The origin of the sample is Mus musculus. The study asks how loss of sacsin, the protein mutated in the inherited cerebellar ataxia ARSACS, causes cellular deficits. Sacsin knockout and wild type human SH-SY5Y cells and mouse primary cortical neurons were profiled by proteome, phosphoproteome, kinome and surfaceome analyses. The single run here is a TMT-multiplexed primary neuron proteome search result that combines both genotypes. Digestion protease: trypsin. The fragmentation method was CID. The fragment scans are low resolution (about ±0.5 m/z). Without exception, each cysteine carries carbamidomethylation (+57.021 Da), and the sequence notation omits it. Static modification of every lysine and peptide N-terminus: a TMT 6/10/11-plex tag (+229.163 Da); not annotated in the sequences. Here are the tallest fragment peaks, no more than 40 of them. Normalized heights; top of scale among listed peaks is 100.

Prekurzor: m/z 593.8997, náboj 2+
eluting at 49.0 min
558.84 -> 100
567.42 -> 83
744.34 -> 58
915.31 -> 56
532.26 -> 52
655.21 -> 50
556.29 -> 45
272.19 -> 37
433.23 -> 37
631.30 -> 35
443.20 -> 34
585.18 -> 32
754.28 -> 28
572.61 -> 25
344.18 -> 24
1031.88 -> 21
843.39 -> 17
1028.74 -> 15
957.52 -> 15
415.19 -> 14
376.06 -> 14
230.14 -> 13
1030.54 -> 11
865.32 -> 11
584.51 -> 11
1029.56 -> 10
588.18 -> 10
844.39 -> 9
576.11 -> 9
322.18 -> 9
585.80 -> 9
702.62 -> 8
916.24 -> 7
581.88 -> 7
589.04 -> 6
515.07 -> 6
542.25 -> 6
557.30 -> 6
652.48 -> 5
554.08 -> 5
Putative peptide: NVLVVGK
Est. probability: 0.99
Alternative assignments: none found
Chemical formula: C49[13C]8H101N11[15N]2O13
Calculated mass: 1185.7851 Da
Taxon: Mus musculus
Residues whose order the peaks leave open: none
Identified fragments: 344.18 is b1, 376.06 is y1, 415.19 is a2 or y2-18, 433.23 is y2, 443.20 is b2, 515.07 is y3-17, 532.26 is y3, 556.29 is b3, 557.30 is b3 13C, 585.18 is p-18(2+), 631.30 is y4, 655.21 is b4, 744.34 is y5, 754.28 is b5, 843.39 is y6, 844.39 is y6 13C